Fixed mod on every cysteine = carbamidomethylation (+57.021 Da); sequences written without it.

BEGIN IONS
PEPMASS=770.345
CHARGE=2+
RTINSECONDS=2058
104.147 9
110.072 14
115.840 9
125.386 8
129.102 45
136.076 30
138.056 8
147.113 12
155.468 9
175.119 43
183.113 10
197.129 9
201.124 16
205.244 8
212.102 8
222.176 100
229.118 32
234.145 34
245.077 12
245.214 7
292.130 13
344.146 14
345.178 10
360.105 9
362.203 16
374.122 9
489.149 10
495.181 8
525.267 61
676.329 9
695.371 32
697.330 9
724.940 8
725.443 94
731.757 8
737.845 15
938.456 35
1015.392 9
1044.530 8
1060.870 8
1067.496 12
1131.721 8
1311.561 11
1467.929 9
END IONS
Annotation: 129.102 y1-H2O, 136.076 immonium Y, 147.113 y1, 201.124 a2, 229.118 b2, 234.145 y2, 344.146 b3, 345.178 y3-NH3, 360.105 DDE internal, 362.203 y3, 374.122 DEE internal, 489.149 DDEE internal, 525.267 y4, 695.371 y6, 938.456 y8, 1067.496 y9, 1311.561 y11
Leading candidate: LDDEEDQGIYQSK
Probability: 99%
Mods: none; Share of listed intensity explained: 46%; Bond coverage: 9 of 12; Protein match: DNA replication licensing factor MCM3 (MCM3, P25205); Taxon: Homo sapiens; Measured neutral mass: 1538.675 Da; Order taken from the database: L1-D2, D6-Q7, G8-I9

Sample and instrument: The sample was taken from Homo sapiens. Conditions of this sample: material: bladder tissue; method: LC-MS/MS, Q Exactive HF. The fragments were produced by HCD.